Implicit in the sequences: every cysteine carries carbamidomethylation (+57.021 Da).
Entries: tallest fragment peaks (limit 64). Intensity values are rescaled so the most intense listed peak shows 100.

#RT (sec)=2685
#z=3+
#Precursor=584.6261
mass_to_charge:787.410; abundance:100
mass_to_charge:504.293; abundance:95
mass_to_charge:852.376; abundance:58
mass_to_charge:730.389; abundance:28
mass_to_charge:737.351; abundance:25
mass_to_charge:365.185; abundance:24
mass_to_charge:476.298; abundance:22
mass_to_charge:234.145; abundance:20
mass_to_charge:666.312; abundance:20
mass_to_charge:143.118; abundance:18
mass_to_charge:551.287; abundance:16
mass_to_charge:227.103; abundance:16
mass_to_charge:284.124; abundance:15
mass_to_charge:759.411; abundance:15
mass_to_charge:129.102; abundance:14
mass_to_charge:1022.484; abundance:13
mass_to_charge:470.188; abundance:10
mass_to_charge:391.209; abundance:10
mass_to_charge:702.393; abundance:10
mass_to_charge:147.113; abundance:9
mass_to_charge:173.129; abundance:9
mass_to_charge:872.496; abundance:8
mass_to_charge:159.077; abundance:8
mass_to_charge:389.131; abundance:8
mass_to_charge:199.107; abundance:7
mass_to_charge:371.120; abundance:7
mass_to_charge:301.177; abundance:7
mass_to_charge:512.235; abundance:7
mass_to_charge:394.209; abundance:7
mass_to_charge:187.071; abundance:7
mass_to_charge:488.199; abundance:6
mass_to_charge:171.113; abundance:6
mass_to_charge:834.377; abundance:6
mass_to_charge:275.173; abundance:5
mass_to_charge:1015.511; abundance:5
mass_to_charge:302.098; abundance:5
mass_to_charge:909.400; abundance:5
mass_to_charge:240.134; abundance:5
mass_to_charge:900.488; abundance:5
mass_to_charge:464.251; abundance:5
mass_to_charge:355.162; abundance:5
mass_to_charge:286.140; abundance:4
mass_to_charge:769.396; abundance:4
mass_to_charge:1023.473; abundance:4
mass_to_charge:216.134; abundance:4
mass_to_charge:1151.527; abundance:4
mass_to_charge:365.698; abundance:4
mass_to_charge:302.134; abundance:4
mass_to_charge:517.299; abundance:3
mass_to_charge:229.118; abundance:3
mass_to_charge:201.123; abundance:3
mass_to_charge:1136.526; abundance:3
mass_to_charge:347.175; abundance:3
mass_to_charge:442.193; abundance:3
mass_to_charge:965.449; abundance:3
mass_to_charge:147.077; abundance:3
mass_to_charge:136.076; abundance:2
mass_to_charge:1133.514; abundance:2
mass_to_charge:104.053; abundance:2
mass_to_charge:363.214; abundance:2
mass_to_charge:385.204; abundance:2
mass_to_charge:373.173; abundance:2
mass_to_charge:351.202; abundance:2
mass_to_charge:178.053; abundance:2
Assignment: RYALPEGIDADSVMSK (almost certain, 99%)
Mods: none | Calculated mass: 1750.8560 Da | Error: +0.3 ppm | Stretches of unproven order: R1-A3
Ion assignments:
147.113 → y1
234.145 → y2
365.185 → y3
464.251 → y4
551.287 → y5
666.312 → y6
737.351 → y7
852.376 → y8
1022.484 → y10
1151.527 → y11
391.209 → b3
504.293 → b4
301.177 → b5(2+)
730.389 → b6
365.698 → b6(2+)
787.410 → b7
394.209 → b7(2+)
900.488 → b8
129.102 → y1-H2O
216.134 → y2-H2O
347.175 → y3-H2O
1133.514 → y11-H2O
769.396 → b7-H2O
385.204 → b7-H2O(2+)
363.214 → a3
476.298 → a4
702.393 → a6
759.411 → a7
872.496 → a8
143.118 → internal GI-CO
159.077 → internal EG-CO
171.113 → internal GI
187.071 → internal EG
199.107 → internal PE-CO
201.123 → internal ID-CO
227.103 → internal PE
229.118 → internal ID
284.124 → internal PEG
286.140 → internal GID
302.098 → internal DAD
302.134 → internal DSV
373.173 → internal ADSV
389.131 → internal DADS
512.235 → internal PEGID
104.053 → Imm-M
136.076 → Imm-Y

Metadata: Proteolysis was carried out with trypsin. Setup: Q Exactive, HCD.